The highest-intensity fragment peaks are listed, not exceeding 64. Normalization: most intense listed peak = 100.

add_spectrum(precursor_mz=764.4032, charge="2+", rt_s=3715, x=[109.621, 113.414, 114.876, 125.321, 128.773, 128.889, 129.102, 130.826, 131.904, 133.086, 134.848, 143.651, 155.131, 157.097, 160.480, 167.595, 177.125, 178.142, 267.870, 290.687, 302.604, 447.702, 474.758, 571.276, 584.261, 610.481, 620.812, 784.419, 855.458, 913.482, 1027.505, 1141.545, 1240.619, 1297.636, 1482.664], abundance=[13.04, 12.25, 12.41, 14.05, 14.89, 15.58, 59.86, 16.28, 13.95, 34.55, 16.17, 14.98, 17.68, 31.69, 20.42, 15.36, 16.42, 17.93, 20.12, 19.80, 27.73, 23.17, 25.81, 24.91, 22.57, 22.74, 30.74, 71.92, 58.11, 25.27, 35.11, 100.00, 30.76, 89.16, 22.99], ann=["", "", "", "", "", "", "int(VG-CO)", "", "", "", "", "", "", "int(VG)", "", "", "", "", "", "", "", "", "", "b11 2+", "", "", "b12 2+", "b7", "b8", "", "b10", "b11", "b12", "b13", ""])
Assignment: KQLDEGLAGDNVGVL [0.90]
PTMs: none
Chemical formula: C65H110N18O24
Theoretical neutral mass: 1526.7940 Da
Error: -1.4 ppm
Bond coverage: 6 of 14
Source protein: Elongation factor Tu (tuf, P64030)
Specificity: one end was not made by the enzyme

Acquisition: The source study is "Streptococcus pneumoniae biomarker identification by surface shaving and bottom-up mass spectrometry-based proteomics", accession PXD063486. This sample is of Streptococcus pneumoniae origin. Experimental condition: strain: CCUG 17113; material: intact cells (surface-shaved peptides); medium: Columbia agar with 5% horse blood; time: 18 h (stationary phase); extract: trypsin surface shaving; method: Orbitrap Fusion Lumos, DDA. Protein digestion was performed with trypsin.